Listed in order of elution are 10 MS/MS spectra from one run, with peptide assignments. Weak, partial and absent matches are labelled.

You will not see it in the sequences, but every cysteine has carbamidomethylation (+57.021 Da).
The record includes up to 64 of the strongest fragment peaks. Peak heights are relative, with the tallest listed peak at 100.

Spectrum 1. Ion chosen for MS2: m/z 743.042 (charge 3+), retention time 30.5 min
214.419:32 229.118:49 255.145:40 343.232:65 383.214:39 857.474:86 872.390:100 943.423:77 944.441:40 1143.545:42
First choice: TKENTAVIPESLASTDADHAR selected as M+1
Match probability: 0.90
Marked peaks:
ion	m/z
y8	872.390
b8	857.474
y9	943.423
y11	1143.545
y3	383.214

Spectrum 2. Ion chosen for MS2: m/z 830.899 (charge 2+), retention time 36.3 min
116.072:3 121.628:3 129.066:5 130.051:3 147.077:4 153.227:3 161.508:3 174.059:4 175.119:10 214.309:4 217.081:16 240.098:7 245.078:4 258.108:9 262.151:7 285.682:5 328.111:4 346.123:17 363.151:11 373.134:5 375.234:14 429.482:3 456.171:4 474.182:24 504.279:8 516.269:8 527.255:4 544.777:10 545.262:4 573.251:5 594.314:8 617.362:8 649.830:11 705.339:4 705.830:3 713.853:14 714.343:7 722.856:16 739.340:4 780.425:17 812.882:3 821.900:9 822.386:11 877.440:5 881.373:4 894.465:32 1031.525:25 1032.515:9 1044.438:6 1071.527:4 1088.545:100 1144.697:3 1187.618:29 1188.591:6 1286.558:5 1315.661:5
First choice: no peptide assigned

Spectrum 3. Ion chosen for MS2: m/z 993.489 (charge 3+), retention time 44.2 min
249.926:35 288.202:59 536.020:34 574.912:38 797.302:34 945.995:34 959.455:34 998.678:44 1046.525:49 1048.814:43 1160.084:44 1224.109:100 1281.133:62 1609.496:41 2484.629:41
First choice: GCAELGANIALTYSSRPQGGEKNAEDLR selected as M+1
Match probability: 0.60
Marked peaks:
ion	m/z
y23^2	1224.109
y2	288.202
y19^2	1046.525
y21^2	1160.084

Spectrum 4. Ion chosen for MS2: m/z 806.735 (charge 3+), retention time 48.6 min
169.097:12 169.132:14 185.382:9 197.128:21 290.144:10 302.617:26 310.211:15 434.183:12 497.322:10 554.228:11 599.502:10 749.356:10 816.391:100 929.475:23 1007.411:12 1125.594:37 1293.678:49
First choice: FASM[+15.9949]QSQAASVPAPVLPGNGAGTSR selected as M+1
Match probability: 0.60
Marked peaks:
ion	m/z
y9	816.391
y14	1293.678
y12	1125.594
y10	929.475
int(VP)	197.128
int(PVL)	310.211
int(VP-CO)	169.132
b10-H2O	1007.411
int(PA)	169.097

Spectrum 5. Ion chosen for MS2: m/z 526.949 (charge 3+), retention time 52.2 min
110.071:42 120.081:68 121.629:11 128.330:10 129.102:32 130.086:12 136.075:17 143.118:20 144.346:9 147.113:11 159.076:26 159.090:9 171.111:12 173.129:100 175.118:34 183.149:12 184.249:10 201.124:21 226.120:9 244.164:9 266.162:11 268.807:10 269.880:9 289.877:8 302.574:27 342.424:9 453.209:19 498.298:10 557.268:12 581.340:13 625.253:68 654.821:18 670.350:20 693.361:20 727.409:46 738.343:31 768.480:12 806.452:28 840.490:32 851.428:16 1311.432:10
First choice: VREITQLLGDYDR selected as M+1
Match probability: 0.99
Marked peaks:
ion	m/z
b2-NH3^2	120.081
y5	625.253
b6	727.409
y1	175.118
b7	840.490
y6	738.343
b12-H2O^2	693.361
int(LG-CO)	143.118
y3	453.209
imm Y	136.075
y7	851.428
b5-H2O	581.340
int(LG)	171.111
b4	498.298

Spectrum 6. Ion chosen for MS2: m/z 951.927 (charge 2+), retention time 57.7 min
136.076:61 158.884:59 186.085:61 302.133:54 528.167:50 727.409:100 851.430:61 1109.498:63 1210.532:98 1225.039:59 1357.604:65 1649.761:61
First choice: GGAETEFTEEELETTMK selected as M+1
Match probability: 0.90
Marked peaks:
ion	m/z
y10	1210.532
y11	1357.604
y9	1109.498
b3	186.085
y7	851.430
int(AET)	302.133

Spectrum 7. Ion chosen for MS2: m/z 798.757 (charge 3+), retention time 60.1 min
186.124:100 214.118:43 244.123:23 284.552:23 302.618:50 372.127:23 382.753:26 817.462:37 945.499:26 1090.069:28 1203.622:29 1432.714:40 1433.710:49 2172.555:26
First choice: NVTGVFATAVTEGSIQASEGGIRK selected as M+2
Match probability: 0.60
Marked peaks:
ion	m/z
a2	186.124
y14+i	1433.710
b2	214.118
y14	1432.714
y8	817.462
y22^2	1090.069
y9	945.499

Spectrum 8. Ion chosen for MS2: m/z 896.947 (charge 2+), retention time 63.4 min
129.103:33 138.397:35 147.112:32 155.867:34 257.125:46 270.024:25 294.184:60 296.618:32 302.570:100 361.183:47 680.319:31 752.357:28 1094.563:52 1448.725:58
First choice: QGASPEQASALEESIFK selected as M+1
Match probability: 0.90
Marked peaks:
ion	m/z
y2	294.184
y13	1448.725
y10	1094.563
b3	257.125
y1-H2O	129.103
y1	147.112

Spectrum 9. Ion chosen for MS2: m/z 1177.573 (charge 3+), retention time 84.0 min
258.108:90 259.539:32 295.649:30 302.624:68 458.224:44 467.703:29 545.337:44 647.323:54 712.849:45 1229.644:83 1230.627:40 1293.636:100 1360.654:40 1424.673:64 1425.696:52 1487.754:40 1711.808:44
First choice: GAEVTGFSNLEEDQVQLSSIMPFM[+15.9949]LEDELKR selected as M+2
Match probability: 0.55
Marked peaks:
ion	m/z
y10	1293.636
b3	258.108
y10-CH4SO	1229.644
y11	1424.673
y10^2	647.323
y24-NH3^2	1425.696
y11^2	712.849
y14	1711.808
y4	545.337
b5	458.224

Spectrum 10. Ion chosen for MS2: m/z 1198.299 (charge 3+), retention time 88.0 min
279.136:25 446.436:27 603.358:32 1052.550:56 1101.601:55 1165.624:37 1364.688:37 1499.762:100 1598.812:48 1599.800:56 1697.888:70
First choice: VLDSTSIM[+15.9949]ELGEVPGHLVVVGGGYIGVEFGQLFR selected as M+2
Match probability: 0.45
Runners-up: VLDSTSIMELGEVP[+15.9949]GHLVVVGGGYIGVEFGQLFR selected as M+2 0.10
Localization is not certain.
Marked peaks, assuming the first:
ion	m/z
y14	1499.762
y16	1697.888
y9	1052.550
y15	1598.812
y10	1165.624
int(PGHLVV)	603.358

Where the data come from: The biological material was derived from Aspergillus brasiliensis CBS 101740. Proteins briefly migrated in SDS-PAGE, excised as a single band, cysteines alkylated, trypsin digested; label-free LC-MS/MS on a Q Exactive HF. The sample: strain: CBS 101740; material: conidia; treatment: pulsed light; dose: 1.24 J/cm2. Digest: trypsin. Acquisition instrument: Q Exactive HF.